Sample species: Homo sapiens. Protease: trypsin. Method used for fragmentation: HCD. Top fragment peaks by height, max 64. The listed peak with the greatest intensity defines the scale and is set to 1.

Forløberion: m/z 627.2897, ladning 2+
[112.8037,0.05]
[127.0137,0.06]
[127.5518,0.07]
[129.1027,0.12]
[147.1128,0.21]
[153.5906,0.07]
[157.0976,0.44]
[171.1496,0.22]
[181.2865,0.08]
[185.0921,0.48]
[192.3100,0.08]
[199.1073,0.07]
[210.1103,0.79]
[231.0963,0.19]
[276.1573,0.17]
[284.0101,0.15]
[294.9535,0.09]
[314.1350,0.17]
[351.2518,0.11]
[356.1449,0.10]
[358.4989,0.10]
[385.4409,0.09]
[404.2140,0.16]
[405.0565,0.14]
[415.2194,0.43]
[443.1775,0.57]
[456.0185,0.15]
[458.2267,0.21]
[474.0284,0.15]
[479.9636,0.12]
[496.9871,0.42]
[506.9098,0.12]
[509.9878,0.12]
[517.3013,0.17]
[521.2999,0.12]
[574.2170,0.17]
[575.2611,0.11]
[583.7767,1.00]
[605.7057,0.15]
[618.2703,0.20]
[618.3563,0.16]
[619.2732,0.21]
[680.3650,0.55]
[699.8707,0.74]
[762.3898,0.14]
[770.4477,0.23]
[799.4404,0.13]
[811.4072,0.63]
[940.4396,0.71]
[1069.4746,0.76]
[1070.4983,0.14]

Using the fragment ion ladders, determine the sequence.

Converting the precursor at m/z 627.2897 (2+) to neutral mass gives 1252.565 Da.

The y series is read from the C-terminus and starts from water plus a proton (19.018):
y1 147.1128: +128.0950 = K
y2 276.1573: +129.0445 = a gap consistent with E
y3 404.2140: +128.0567 = Q
y4 517.3013: +113.0873 = L/I
y5 680.3650: +163.0637 = Y
y6 811.4072: +131.0422 = M
y7 940.4396: +129.0324 = E
y8 1069.4746: +129.0350 = E
Going from the last y ion to the whole peptide (MH+): 184.10 = perhaps P + S (order unknown)

b ions: N-terminus first, starting mass one proton (1.007):
b2 185.0921: +184.0848 = perhaps P + S (order unknown)
b3 314.1350: +129.0429 = E
b4 443.1775: +129.0425 = E
b5 574.2170: +131.0395 = M

These steps get as far as {184.0848}EEMYLQ{129.0445}K, leaving the gaps open. Leu and Ile weigh the same, so both are written L.

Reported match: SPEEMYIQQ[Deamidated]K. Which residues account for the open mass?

184.0848 Da is SP, whose residues add up to 184.085.
129.0445 Da is Q[Deamidated], whose residues add up to 129.043.
Its calculated mass is 1252.565 Da, and the precursor gives 1252.565.

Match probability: 0.95
Ion assignments: 129.1027 (y1-H2O), 147.1128 (y1), 157.0976 (a2), 185.0921 (b2), 276.1573 (y2), 314.1350 (b3), 356.1449 (int(PEE)), 404.2140 (y3), 443.1775 (b4), 517.3013 (y4), 574.2170 (b5), 575.2611 (y9-NH3++), 583.7767 (y9++), 680.3650 (y5), 811.4072 (y6), 940.4396 (y7), 1069.4746 (y8)